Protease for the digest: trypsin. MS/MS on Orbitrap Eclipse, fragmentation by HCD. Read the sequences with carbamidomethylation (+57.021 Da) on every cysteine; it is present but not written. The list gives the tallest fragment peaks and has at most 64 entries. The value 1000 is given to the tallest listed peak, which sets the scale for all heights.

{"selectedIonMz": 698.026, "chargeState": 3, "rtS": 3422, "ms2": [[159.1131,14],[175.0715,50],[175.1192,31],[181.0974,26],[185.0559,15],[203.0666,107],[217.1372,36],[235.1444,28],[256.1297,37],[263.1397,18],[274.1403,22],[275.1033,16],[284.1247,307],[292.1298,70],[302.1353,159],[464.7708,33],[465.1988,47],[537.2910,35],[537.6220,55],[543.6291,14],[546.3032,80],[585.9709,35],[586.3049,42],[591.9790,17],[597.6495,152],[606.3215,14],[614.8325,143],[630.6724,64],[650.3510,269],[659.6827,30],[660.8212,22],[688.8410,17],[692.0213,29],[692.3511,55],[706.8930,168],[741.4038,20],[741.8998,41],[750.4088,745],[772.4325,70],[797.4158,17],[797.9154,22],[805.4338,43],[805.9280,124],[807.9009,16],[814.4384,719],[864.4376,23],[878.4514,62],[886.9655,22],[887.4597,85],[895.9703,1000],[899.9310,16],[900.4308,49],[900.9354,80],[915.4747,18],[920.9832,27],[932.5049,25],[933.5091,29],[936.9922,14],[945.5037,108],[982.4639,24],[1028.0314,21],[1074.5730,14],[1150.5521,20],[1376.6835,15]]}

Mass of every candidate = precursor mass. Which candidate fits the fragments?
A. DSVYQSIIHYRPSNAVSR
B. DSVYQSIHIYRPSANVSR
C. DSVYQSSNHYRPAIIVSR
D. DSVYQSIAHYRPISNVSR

D (DSVYQSIAHYRPISNVSR). Matched ions (b and y): 11 for A, 11 for B, 9 for C and 15 for D.

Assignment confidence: near certain, 99%
Explained peaks: 175.1192 [y1]; 772.4325 [y7]; 464.7708 [y8^2]; 546.3032 [y9^2]; 614.8325 [y10^2]; 650.3510 [y11^2]; 706.8930 [y12^2]; 750.4088 [y13^2]; 814.4384 [y14^2]; 895.9703 [y15^2]; 597.6495 [y15^3]; 945.5037 [y16^2]; 630.6724 [y16^3]; 659.6827 [y17^3]; 203.0666 [b2]; 302.1353 [b3]; 465.1988 [b4]; 660.8212 [b11^2]; 1074.5730 [y9-NH3]; 606.3215 [y10-NH3^2]; 741.4038 [y13-H2O^2]; 741.8998 [y13-NH3^2]; 805.4338 [y14-H2O^2]; 805.9280 [y14-NH3^2]; 886.9655 [y15-H2O^2]; 887.4597 [y15-NH3^2]; 936.9922 [y16-NH3^2]; 185.0559 [b2-H2O]; 284.1247 [b3-H2O]; 175.0715 [a2]; 274.1403 [a3]; 692.0213 [p-H2O^3]; 692.3511 [p-NH3^3]; 235.1444 [int. VY-CO]; 263.1397 [int. VY]; 292.1298 [int. YQ]